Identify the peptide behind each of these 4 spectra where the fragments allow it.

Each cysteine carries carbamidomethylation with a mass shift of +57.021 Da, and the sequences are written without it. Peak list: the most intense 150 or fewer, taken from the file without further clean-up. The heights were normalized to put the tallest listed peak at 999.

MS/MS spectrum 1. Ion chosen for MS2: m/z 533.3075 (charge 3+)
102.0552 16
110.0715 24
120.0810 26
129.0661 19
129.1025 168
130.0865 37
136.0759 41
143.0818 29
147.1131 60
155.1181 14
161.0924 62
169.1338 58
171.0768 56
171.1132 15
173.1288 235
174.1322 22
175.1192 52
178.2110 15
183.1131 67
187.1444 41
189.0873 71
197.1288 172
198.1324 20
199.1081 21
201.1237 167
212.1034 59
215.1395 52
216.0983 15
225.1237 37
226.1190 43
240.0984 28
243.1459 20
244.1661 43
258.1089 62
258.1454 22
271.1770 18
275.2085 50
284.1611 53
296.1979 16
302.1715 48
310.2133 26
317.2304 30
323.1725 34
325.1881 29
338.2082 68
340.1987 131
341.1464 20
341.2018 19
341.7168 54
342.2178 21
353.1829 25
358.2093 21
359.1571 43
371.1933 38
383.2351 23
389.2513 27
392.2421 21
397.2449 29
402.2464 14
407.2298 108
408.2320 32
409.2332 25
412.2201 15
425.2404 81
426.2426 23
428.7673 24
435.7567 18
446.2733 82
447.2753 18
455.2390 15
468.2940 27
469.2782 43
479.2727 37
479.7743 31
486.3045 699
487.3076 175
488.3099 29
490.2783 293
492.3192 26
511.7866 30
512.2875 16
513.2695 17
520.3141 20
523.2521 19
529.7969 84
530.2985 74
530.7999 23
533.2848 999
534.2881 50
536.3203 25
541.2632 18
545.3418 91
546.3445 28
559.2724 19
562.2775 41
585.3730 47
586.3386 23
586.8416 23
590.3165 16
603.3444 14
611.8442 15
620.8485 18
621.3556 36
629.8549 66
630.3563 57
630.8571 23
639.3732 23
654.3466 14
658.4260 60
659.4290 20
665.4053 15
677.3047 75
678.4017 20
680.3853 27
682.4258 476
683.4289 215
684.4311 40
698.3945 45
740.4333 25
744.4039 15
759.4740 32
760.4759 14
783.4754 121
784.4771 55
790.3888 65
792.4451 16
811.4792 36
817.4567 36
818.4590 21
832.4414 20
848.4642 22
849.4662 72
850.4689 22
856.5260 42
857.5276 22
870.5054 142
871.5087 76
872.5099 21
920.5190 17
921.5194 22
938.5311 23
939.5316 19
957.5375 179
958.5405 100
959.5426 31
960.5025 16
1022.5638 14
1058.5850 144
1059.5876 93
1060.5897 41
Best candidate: (pyro)-ELLSLTSSTPVPNKK selected as M+2 (99%)
Marked peaks: {"147.1131": "y1", "275.2085": "y2", "389.2513": "y3", "486.3045": "y4", "585.3730": "y5", "682.4258": "y6", "341.7168": "y6^2", "783.4754": "y7", "392.2421": "y7^2", "870.5054": "y8", "435.7567": "y8^2", "957.5375": "y9", "479.2727": "y9^2", "1058.5850": "y10", "529.7969": "y10^2", "586.3386": "y11^2", "629.8549": "y12^2", "225.1237": "b2", "338.2082": "b3", "425.2404": "b4", "639.3732": "b6", "129.1025": "y1-H2O", "130.0865": "y1-NH3", "468.2940": "y4-H2O", "469.2782": "y4-NH3", "665.4053": "y6-NH3", "383.2351": "y7-H2O^2", "620.8485": "y12-H2O^2", "407.2298": "b4-H2O", "520.3141": "b5-H2O", "621.3556": "b6-H2O", "197.1288": "a2", "310.2133": "a3", "397.2449": "a4", "161.0924": "TS-CO internal", "171.0768": "TS-H2O internal", "171.1132": "TP-CO internal", "173.1288": "LS-CO internal", "183.1131": "LS-H2O internal", "187.1444": "LT-CO internal", "189.0873": "TS internal", "199.1081": "TP internal", "201.1237": "LS internal", "212.1034": "PN internal", "215.1395": "LT internal", "243.1459": "NK internal", "284.1611": "SLT-H2O internal", "302.1715": "SLT internal", "340.1987": "PNK internal", "536.3203": "PVPNK internal", "102.0552": "immonium E", "174.1322": "LS-CO internal isotope", "198.1324": "a2 isotope", "341.2018": "PNK internal isotope", "342.2178": "y6^2 isotope", "408.2320": "b4-H2O isotope", "426.2426": "b4 isotope", "479.7743": "y9^2 isotope", "487.3076": "y4 isotope", "488.3099": "y4 2nd isotope", "530.2985": "y10^2 isotope", "530.7999": "y10^2 2nd isotope", "586.8416": "y11^2 isotope", "630.3563": "y12^2 isotope", "630.8571": "y12^2 2nd isotope", "683.4289": "y6 isotope", "684.4311": "y6 2nd isotope", "784.4771": "y7 isotope", "871.5087": "y8 isotope", "872.5099": "y8 2nd isotope", "958.5405": "y9 isotope", "959.5426": "y9 2nd isotope", "1059.5876": "y10 isotope", "1060.5897": "y10 2nd isotope"}

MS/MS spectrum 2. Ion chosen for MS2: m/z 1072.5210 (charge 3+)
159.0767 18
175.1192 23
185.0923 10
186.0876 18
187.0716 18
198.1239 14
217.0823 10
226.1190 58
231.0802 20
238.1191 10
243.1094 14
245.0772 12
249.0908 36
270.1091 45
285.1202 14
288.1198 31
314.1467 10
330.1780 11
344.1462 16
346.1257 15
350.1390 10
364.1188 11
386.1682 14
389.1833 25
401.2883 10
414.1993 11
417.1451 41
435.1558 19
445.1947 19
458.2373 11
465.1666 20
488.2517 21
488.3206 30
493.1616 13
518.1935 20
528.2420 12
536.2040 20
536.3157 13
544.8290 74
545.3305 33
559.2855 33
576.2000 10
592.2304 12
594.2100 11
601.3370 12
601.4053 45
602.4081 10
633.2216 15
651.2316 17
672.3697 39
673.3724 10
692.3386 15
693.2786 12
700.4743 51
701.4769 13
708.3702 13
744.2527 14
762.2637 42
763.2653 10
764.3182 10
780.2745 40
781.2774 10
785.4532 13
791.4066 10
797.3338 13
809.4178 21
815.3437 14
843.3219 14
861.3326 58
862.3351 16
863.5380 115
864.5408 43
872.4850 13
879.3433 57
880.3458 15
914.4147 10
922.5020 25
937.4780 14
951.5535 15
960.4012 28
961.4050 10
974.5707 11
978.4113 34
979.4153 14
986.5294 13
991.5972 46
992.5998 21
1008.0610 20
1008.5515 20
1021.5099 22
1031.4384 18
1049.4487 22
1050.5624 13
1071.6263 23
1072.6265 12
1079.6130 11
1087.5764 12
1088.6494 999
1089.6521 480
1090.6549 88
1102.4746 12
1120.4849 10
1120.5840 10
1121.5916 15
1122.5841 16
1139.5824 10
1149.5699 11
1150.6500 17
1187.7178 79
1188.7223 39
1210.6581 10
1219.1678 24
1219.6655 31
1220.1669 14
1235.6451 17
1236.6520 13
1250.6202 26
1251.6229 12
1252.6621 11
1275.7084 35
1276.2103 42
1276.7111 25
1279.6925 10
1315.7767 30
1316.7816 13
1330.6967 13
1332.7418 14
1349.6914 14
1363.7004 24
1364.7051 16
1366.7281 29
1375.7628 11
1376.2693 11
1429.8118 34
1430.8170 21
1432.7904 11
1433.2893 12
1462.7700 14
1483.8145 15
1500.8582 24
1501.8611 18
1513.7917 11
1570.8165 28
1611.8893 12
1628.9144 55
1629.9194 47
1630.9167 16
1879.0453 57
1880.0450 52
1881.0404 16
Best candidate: (ac)-TNSILTQS(ph)AM(ox)AM(ox)IAQANQVPQYVLSLLR (60%); alternatively (ac)-TNSILT(ph)QSAM(ox)AM(ox)IAQANQVPQYVLSLLR (25%); alternatively another sequence or form (15%)
Marked peaks (first sequence): {"175.1192": "y1", "401.2883": "y3", "488.3206": "y4", "601.4053": "y5", "700.4743": "y6", "863.5380": "y7", "991.5972": "y8", "1088.6494": "y9", "544.8290": "y9^2", "1187.7178": "y10", "1315.7767": "y11", "1429.8118": "y12", "1500.8582": "y13", "1628.9144": "y14", "974.5707": "y8-NH3", "536.3157": "y9-NH3^2", "1611.8893": "y14-NH3", "1330.6967": "y24-H3PO4^2", "186.0876": "AN internal", "198.1239": "PQ-CO internal", "226.1190": "PQ internal", "243.1094": "NQ internal", "314.1467": "QAN internal", "389.1833": "PQY internal", "488.2517": "VPQY internal", "601.3370": "PQYVL internal", "545.3305": "y9^2 isotope", "602.4081": "y5 isotope", "701.4769": "y6 isotope", "864.5408": "y7 isotope", "992.5998": "y8 isotope", "1089.6521": "y9 isotope", "1090.6549": "y9 2nd isotope", "1188.7223": "y10 isotope", "1316.7816": "y11 isotope", "1430.8170": "y12 isotope", "1501.8611": "y13 isotope", "1629.9194": "y14 isotope", "1630.9167": "y14 2nd isotope"}

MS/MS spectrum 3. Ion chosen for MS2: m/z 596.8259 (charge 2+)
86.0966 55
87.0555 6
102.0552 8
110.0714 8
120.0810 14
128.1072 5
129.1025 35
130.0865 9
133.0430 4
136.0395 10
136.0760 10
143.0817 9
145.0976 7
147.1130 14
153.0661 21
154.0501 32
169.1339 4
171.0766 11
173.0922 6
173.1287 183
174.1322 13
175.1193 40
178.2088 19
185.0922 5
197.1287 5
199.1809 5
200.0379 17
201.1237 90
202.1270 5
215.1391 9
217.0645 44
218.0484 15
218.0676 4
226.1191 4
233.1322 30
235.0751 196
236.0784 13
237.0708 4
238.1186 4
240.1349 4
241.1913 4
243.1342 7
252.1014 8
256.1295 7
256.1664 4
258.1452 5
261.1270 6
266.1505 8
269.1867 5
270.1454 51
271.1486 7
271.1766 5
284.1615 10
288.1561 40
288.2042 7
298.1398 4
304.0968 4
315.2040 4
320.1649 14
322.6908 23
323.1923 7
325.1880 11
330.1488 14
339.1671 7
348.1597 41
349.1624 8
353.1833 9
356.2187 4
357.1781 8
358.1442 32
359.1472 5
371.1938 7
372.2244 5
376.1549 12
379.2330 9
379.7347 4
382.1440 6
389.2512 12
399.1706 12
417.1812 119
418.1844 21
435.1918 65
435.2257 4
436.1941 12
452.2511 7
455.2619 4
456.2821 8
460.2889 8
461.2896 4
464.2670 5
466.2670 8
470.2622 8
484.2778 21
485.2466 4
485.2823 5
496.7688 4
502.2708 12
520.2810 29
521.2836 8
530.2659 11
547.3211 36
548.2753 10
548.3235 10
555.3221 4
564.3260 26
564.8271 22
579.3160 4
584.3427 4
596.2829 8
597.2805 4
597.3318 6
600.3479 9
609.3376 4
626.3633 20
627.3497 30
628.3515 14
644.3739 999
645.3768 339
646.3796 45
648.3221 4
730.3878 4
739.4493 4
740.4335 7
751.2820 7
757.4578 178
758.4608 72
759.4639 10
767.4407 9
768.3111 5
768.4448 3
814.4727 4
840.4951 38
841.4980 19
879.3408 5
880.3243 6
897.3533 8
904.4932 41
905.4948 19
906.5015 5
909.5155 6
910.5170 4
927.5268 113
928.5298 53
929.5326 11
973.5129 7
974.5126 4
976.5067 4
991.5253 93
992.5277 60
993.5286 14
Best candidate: SLSM(ox)IPSATLR selected as M+1 (99%)
Marked peaks: {"175.1193": "y1", "288.2042": "y2", "389.2512": "y3", "460.2889": "y4", "547.3211": "y5", "644.3739": "y6", "322.6908": "y6^2", "757.4578": "y7", "379.2330": "y7^2", "904.4932": "y8", "991.5253": "y9", "201.1237": "b2", "288.1561": "b3", "435.1918": "b4", "548.2753": "b5", "271.1766": "y2-NH3", "372.2244": "y3-NH3", "626.3633": "y6-H2O", "627.3497": "y6-NH3", "739.4493": "y7-H2O", "740.4335": "y7-NH3", "840.4951": "y8-CH4SO", "927.5268": "y9-CH4SO", "973.5129": "y9-H2O", "270.1454": "b3-H2O", "371.1938": "b4-CH4SO", "417.1812": "b4-H2O", "484.2778": "b5-CH4SO", "530.2659": "b5-H2O", "173.1287": "a2", "520.2810": "a5", "564.3260": "prec-CH4SO^2", "145.0976": "AT-CO internal", "173.0922": "AT internal", "185.0922": "PS internal", "197.1287": "TL-H2O internal", "215.1391": "TL internal", "217.0645": "SM(ox)-H2O internal", "233.1322": "M(ox)I-CO internal", "235.0751": "SM(ox) internal", "238.1186": "PSA-H2O internal", "256.1295": "PSA internal", "261.1270": "M(ox)I internal", "330.1488": "LSM(ox)-H2O internal", "348.1597": "LSM(ox) internal", "357.1781": "PSAT internal", "470.2622": "PSATL internal", "86.0966": "immonium L/I", "174.1322": "a2 isotope", "202.1270": "b2 isotope", "218.0676": "SM(ox)-H2O internal isotope", "236.0784": "SM(ox) internal isotope", "271.1486": "b3-H2O isotope", "323.1923": "y6^2 isotope", "349.1624": "LSM(ox) internal isotope", "379.7347": "y7^2 isotope", "418.1844": "b4-H2O isotope", "436.1941": "b4 isotope", "461.2896": "y4 isotope", "485.2823": "b5-CH4SO isotope", "521.2836": "a5 isotope", "548.3235": "y5 isotope", "564.8271": "prec-CH4SO^2 isotope", "628.3515": "y6-NH3 isotope", "645.3768": "y6 isotope", "646.3796": "y6 2nd isotope", "758.4608": "y7 isotope", "759.4639": "y7 2nd isotope", "841.4980": "y8-CH4SO isotope", "905.4948": "y8 isotope", "906.5015": "y8 2nd isotope", "928.5298": "y9-CH4SO isotope", "929.5326": "y9-CH4SO 2nd isotope", "974.5126": "y9-H2O isotope", "992.5277": "y9 isotope", "993.5286": "y9 2nd isotope"}

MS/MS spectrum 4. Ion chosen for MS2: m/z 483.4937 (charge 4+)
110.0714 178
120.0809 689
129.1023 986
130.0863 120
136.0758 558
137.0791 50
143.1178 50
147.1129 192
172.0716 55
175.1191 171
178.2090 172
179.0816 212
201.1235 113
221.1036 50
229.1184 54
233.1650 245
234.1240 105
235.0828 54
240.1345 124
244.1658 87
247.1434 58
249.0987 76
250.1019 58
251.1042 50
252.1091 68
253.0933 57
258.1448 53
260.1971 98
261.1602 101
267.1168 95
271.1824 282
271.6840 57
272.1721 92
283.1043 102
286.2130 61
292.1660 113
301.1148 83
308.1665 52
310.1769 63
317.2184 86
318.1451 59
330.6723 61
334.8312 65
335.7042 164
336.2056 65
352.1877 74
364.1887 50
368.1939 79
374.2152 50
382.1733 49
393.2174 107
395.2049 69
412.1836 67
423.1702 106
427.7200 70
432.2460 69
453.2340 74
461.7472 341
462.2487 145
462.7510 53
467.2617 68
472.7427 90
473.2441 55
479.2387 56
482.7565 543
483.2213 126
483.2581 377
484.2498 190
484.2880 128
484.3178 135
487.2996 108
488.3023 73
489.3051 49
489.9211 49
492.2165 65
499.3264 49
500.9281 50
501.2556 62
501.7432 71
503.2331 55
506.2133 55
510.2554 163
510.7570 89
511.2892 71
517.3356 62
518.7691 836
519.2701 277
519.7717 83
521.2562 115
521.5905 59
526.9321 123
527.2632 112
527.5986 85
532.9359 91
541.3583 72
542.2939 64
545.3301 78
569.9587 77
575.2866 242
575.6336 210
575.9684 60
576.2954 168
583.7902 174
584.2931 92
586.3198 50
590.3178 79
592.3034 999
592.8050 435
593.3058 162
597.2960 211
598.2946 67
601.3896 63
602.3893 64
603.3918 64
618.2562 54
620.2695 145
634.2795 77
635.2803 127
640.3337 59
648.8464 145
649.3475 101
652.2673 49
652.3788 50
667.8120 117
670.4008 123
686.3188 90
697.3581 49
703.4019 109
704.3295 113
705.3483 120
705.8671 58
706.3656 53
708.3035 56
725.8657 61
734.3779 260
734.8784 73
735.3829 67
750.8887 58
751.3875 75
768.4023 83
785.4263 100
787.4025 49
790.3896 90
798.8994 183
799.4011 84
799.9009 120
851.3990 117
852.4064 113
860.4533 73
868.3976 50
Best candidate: (ac)-YKEGNIFNHDELRPR selected as M+1 (99%)
Marked peaks: {"175.1191": "y1", "272.1721": "y2", "541.3583": "y4", "271.1824": "y4^2", "670.4008": "y5", "335.7042": "y5^2", "785.4263": "y6", "393.2174": "y6^2", "461.7472": "y7^2", "308.1665": "y7^3", "518.7691": "y8^2", "592.3034": "y9^2", "395.2049": "y9^3", "648.8464": "y10^2", "705.8671": "y11^2", "734.3779": "y12^2", "489.9211": "y12^3", "798.8994": "y13^2", "532.9359": "y13^3", "575.6336": "y14^3", "634.2795": "b5", "768.4023": "y6-NH3", "453.2340": "y7-NH3^2", "510.2554": "y8-NH3^2", "583.7902": "y9-NH3^2", "640.3337": "y10-NH3^2", "697.3581": "y11-NH3^2", "725.8657": "y12-NH3^2", "790.3896": "y13-NH3^2", "252.1091": "b4-NH3^2", "172.0716": "GN internal", "233.1650": "IF-CO internal", "240.1345": "KE-H2O internal", "253.0933": "HD internal", "258.1448": "KE internal", "261.1602": "IF internal", "283.1043": "EGN-H2O internal", "301.1148": "EGN internal", "110.0714": "immonium H", "120.0809": "immonium F", "136.0758": "immonium Y", "137.0791": "immonium Y isotope", "271.6840": "y4^2 isotope", "336.2056": "y5^2 isotope", "462.2487": "y7^2 isotope", "462.7510": "y7^2 2nd isotope", "510.7570": "y8-NH3^2 isotope", "519.2701": "y8^2 isotope", "519.7717": "y8^2 2nd isotope", "575.9684": "y14^3 isotope", "584.2931": "y9-NH3^2 isotope", "592.8050": "y9^2 isotope", "593.3058": "y9^2 2nd isotope", "635.2803": "b5 isotope", "649.3475": "y10^2 isotope", "706.3656": "y11^2 isotope", "734.8784": "y12^2 isotope", "735.3829": "y12^2 2nd isotope", "799.4011": "y13^2 isotope", "799.9009": "y13^2 2nd isotope"}

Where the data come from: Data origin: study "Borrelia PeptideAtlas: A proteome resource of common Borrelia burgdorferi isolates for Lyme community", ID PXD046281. The biological material was derived from Borreliella burgdorferi.